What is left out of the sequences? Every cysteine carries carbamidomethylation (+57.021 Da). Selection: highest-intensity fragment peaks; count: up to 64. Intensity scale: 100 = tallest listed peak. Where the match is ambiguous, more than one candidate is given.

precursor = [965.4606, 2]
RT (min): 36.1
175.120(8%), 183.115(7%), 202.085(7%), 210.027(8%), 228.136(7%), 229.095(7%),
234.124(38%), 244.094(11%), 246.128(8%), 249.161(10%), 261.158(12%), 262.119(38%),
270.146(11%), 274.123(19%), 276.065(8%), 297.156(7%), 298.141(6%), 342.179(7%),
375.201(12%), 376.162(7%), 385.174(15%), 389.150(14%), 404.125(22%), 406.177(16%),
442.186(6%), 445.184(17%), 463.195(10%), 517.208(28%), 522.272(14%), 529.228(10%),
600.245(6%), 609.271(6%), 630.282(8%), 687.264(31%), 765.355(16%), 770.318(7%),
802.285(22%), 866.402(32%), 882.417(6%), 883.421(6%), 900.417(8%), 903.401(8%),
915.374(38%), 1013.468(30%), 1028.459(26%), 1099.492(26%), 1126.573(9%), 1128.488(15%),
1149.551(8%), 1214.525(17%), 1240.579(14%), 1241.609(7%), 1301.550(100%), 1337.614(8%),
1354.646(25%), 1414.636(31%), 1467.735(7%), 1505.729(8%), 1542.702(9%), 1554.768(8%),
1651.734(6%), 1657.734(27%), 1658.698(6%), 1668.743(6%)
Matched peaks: y2 261.158; y3 375.201; y4 522.272; y6 765.355; y7 866.402; y8 1013.468; y9 1126.573; y10 1240.579; y11 1354.646; y12 1467.735; y13 1554.768; b2 262.119; b3 376.162; b4 463.195; y11-NH3 1337.614; b4-H2O 445.184; b8-NH3 900.417; b14-H2O 1651.734; a2 234.124; int. INN 342.179
Leading candidate: NFNSINNLFTNEFNNK
Probability: 0.99
Theoretical neutral mass: 1928.9017 Da | Precursor mass error: +2.6 ppm | Explained intensity: 33% | Bonds covered: 12 of 15 | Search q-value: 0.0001 | Precursor neutral mass: 1928.907 Da | Stretches of unproven order: N1-F2, N11-E12, N15-K16

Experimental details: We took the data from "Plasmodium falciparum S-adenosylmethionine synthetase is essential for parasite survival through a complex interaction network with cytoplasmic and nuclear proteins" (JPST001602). Sample details: organism: Plasmodium falciparum; strain: NF54; extract: streptavidin pull-down of biotinylated proteins; method: nanoLC-MS/MS Orbitrap Exploris 480 DDA positive mode. Proteins were proteolysed with trypsin. Tandem mass spectra were obtained by HCD.